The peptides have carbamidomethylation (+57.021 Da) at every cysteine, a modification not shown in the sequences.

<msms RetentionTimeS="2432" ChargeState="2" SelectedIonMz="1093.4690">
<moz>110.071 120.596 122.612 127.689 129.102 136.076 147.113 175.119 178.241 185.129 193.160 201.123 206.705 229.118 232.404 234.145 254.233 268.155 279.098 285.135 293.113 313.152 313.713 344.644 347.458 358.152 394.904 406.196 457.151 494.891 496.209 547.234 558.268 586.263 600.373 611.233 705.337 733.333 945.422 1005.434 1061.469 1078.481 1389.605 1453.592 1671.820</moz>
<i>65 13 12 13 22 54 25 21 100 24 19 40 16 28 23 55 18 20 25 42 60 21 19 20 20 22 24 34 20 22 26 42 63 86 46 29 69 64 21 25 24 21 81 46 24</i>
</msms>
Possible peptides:
1) DIGYHFPDTADETLDM(+15.99)DSK (90%)
Chemical formula: C93H136N22O37S; Monoisotopic mass: 2184.9157 Da; Matched intensity: 57%; Source protein: 2-C-methyl-D-erythritol 2,4-cyclodiphosphate synthase (ispF, A0A1P8JMJ6); Protein positions: 57-75; Organism: Prevotella intermedia; Measured neutral mass: 2184.923 Da
Fragment matches:
  110.071 imm. H
  129.102 y1-H2O
  136.076 imm. Y
  147.113 y1
  201.123 a2
  229.118 b2
  234.145 y2
  358.152 int(GYH)
  496.209 y4
  547.234 y5-CH4SO
  558.268 a5
  586.263 b5
  611.233 y5
  705.337 a6
  733.333 b6
  945.422 b8
  1005.434 y9-CH4SO
  1061.469 precursor-CH4SO++
  1389.605 y13-CH4SO
  1453.592 y13

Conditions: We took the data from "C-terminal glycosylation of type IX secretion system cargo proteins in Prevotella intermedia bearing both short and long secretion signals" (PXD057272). Source organism: Prevotella intermedia ATCC 25611 = DSM 20706. Sample conditions: strain: ATCC 25611; medium: brain-heart infusion and tryptic soy broth with hemin, vitamin K and cysteine; time: 24 h growth. Protease used: trypsin. Measurements were performed with Orbitrap Fusion Lumos as the instrument.